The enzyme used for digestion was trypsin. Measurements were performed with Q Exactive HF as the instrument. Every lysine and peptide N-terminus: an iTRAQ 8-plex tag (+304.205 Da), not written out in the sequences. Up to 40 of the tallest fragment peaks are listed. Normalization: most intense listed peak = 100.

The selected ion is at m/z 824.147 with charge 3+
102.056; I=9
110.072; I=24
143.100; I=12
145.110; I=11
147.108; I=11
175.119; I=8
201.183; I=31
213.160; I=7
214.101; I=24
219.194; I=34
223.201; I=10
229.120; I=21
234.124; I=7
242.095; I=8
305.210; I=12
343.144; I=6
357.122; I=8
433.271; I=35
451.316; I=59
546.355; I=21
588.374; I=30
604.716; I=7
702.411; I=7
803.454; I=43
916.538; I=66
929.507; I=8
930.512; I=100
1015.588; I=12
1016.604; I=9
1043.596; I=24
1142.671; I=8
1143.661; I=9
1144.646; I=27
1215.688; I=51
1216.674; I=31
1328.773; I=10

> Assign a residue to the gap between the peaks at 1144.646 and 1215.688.
The residue mass of alanine (A) is 71.037, which matches the gap of 71.042.

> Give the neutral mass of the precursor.
2469.419 Da, i.e. (m/z − 1.00728) × 3.

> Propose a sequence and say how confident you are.
- QIQELVEAIVLPMNHK (confident)

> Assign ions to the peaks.
imm(E) at 102.056, imm(H) at 110.072, int(LV) at 213.160, int(VE) at 229.120, cleaved tag at 305.210, int(PMN) at 343.144, b1 at 433.271, y1 at 451.316, b2 at 546.355, y2 at 588.374, b4 at 803.454, b5 at 916.538, y5 at 930.512, y6 at 1043.596, y7 at 1142.671, b7 at 1144.646, b8 at 1215.688, b9 at 1328.773

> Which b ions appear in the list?
b1, b2, b4, b5, b7, b8 and b9.